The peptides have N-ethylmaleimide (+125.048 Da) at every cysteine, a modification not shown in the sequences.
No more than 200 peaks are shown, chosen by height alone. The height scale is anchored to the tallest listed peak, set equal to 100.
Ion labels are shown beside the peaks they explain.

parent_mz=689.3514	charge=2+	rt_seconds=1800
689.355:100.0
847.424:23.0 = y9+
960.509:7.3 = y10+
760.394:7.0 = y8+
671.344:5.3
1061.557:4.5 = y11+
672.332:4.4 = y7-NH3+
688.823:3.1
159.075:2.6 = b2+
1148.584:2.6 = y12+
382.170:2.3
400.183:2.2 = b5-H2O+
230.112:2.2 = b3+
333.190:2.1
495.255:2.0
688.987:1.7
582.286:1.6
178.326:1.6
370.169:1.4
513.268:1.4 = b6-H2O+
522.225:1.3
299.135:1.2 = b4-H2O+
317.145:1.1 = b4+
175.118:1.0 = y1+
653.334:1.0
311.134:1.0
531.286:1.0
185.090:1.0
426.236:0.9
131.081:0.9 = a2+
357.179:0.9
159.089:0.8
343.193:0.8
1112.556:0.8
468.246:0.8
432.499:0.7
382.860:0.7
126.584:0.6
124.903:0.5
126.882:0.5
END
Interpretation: SAASTLSAPATTSGR
Confidence: high, 99%
Could also be: nothing close
Formula: C55H96N18O23; Intensity explained: 31%; From protein: C3H1-type domain-containing protein (FGENESH: predicted gene_18.63, A0A0K3CW26); Taxon: Rhodotorula toruloides; Specificity: one end was not made by the enzyme; Order not shown by the fragments: S1-A2, A8-G14

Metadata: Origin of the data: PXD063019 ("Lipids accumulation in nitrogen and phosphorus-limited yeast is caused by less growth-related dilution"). Species listed for the study: Yarrowia lipolytica and Rhodotorula toruloides. Recorded for this sample: strain: IFO0880; material: cells; method: label-free data-dependent acquisition, Orbitrap Fusion Lumos. Protease for the digest: trypsin. The fragmentation method was HCD.